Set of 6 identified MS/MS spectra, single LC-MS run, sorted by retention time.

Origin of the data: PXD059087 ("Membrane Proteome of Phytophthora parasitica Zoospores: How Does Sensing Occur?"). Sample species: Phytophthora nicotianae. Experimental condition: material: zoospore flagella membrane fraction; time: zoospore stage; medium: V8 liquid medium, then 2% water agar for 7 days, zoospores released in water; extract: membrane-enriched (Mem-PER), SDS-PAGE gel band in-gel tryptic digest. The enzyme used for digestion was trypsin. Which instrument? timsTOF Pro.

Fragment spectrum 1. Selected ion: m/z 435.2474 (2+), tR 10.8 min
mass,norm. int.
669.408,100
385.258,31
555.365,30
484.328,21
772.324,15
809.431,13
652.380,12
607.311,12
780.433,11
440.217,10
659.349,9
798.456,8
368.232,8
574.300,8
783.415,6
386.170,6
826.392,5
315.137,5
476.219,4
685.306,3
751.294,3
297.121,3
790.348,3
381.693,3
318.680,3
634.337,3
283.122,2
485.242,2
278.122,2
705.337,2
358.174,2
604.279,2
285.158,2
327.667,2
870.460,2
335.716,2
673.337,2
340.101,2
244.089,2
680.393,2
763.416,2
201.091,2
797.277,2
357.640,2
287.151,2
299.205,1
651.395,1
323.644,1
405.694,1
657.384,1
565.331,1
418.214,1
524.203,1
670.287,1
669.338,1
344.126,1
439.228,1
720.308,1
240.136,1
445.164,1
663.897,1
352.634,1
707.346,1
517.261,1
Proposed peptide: AENAVPLR
Probability correct: 99%
Other possibilities: none found
Modified residues: none
Precursor mass error: +4.1 ppm
Explained intensity: 62%
Backbone bonds with an ion: 5 of 7
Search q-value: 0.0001
Protein match: 60S ribosomal protein L28 (AM587_10017076, W2ICR5)
Neutral mass: 868.480 Da
Annotation: b2 (201.091), internal-NAV (285.158), b3-H2O (297.121), b3 (315.137), a4 (358.174), y3-NH3 (368.232), y3 (385.258), b4 (386.170), y4 (484.328), b5 (485.242), y5 (555.365), y6-NH3 (652.380), y6 (669.408), y7-H2O (780.433), y7 (798.456)

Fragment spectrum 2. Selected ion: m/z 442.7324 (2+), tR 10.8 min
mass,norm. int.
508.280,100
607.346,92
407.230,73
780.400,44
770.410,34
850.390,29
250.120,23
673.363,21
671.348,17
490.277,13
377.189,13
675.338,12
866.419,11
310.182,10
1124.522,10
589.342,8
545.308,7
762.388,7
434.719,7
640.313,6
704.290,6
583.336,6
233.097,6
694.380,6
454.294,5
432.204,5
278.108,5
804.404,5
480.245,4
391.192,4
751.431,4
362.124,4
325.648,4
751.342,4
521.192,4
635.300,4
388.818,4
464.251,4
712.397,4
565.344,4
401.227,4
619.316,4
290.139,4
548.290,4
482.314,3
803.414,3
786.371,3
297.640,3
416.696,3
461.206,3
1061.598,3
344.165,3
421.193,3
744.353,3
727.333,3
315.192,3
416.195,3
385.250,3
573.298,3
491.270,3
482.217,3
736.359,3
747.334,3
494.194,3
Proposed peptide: NYVTPYK
Probability correct: 99%
Other possibilities: none found
Modified residues: none
Precursor mass error: +7.1 ppm
Explained intensity: 51%
Backbone bonds with an ion: 5 of 6
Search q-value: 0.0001
Neutral mass: 883.450 Da
Annotation: a2 (250.120), b2 (278.108), y2 (310.182), b3 (377.189), y3 (407.230), b4-NH3 (461.206), y4 (508.280), y5-H2O (589.342), y5 (607.346), y6 (770.410)

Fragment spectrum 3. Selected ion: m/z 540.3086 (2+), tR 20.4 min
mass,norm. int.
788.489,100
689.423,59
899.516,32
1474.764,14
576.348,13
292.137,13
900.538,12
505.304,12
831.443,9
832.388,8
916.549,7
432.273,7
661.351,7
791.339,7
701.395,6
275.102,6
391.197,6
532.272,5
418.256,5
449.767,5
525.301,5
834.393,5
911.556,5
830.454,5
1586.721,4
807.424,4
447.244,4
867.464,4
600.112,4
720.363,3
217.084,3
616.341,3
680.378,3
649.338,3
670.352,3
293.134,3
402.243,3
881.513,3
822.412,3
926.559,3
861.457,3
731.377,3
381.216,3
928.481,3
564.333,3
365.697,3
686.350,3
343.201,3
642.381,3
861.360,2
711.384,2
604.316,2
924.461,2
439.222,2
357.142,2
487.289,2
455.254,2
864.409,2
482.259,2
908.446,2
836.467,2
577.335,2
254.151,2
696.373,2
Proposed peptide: YQVLASASLK
Probability correct: 90%
Other possibilities: none found
Modified residues: none
Precursor mass error: +0.4 ppm
Explained intensity: 50%
Backbone bonds with an ion: 4 of 9
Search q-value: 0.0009
Neutral mass: 1078.603 Da
Annotation: b2-NH3 (275.102), internal-LASA (343.201), b3 (391.197), y9-H2O 2+ (449.767), y5-H2O (487.289), y5 (505.304), y7 (689.423), y8 (788.489), y9-NH3 (899.516), y9 (916.549)

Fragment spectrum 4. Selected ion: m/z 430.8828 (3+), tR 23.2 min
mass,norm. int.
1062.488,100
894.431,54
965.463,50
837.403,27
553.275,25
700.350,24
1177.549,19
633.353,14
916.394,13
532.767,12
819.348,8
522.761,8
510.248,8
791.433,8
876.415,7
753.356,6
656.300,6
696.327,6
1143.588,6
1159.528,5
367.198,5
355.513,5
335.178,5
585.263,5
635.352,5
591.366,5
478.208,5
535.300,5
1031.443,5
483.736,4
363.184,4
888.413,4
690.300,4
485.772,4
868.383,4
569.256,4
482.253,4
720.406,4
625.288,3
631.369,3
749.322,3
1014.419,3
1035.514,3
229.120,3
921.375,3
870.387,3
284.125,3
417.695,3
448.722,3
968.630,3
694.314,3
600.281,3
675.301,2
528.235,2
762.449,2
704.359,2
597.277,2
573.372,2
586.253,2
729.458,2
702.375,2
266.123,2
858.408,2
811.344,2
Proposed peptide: IDPAGHFWGYK
Probability correct: 99%
Other possibilities: none found
Modified residues: none
Precursor mass error: +5.6 ppm
Explained intensity: 42%
Backbone bonds with an ion: 8 of 10
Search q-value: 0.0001
Neutral mass: 1289.627 Da
Annotation: b2 (229.120), internal-DPA (284.125), y3 (367.198), internal-PAGHF (510.248), internal-GHFW (528.235), y4 (553.275), internal-PAGHFW (696.327), y5 (700.350), y6 (837.403), y7 (894.431), y8 (965.463), y10-H2O (1159.528), y10 (1177.549)

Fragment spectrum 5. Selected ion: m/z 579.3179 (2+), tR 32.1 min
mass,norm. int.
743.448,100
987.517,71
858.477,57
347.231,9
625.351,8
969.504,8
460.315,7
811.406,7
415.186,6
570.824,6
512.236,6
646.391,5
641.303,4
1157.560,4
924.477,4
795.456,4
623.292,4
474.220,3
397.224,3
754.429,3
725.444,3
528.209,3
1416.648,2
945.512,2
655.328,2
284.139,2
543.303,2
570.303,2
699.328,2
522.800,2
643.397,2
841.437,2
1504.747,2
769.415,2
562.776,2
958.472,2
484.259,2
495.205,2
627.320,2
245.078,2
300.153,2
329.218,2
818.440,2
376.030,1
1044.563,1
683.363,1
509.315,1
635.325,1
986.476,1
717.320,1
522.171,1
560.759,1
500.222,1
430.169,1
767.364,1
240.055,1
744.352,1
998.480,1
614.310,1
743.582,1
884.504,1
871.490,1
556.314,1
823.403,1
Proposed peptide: GLEDPWILSK
Probability correct: 99%
Other possibilities: none found
Modified residues: none
Precursor mass error: +7.3 ppm
Explained intensity: 77%
Backbone bonds with an ion: 7 of 9
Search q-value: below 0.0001
Neutral mass: 1156.621 Da
Annotation: internal-ED (245.078), internal-PW (284.139), b3 (300.153), y3-H2O (329.218), y3 (347.231), internal-PWI (397.224), b4 (415.186), y4 (460.315), b5 (512.236), internal-EDPW (528.209), precursor-H2O 2+ (570.303), y5 (646.391), y6-H2O (725.444), y6 (743.448), b7 (811.406), y7-NH3 (841.437), y7 (858.477), b8 (924.477), y8-H2O (969.504), y8 (987.517)

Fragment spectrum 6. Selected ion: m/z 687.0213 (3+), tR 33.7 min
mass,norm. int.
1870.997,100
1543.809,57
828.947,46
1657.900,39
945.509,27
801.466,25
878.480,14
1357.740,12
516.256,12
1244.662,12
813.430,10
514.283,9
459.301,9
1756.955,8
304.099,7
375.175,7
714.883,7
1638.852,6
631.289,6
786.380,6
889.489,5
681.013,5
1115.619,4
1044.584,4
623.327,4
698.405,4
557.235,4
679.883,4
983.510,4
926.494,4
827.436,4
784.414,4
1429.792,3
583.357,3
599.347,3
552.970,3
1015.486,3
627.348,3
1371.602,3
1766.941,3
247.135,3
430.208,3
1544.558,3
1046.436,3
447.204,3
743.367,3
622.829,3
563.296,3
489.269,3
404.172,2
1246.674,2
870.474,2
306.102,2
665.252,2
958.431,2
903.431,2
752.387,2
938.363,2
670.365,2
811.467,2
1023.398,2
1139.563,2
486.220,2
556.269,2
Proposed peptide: GMDVLDAIEAVGSPSGTPSKK
Probability correct: 99%
Other possibilities: none found
Modified residues: none
Precursor mass error: +5.7 ppm
Explained intensity: 69%
Backbone bonds with an ion: 12 of 20
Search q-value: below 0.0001
Protein match: Peptidyl-prolyl cis-trans isomerase (CyPB, D7F1I0)
Neutral mass: 2058.042 Da
Annotation: b3 (304.099), y4 (459.301), y11-NH3 2+ (514.283), b5 (516.256), y6-H2O (599.347), y13 2+ (622.829), b6 (631.289), y14-H2O 2+ (670.365), precursor-H2O 3+ (681.013), y15 2+ (714.883), y8-NH3 (784.414), y8 (801.466), y17 2+ (828.947), y9-H2O (870.474), y18 2+ (878.480), y10 (945.509), b10 (1015.486), y11 (1044.584), y12 (1115.619), y13 (1244.662), y14 (1357.740), y16 (1543.809), y17-H2O (1638.852), y19 (1870.997)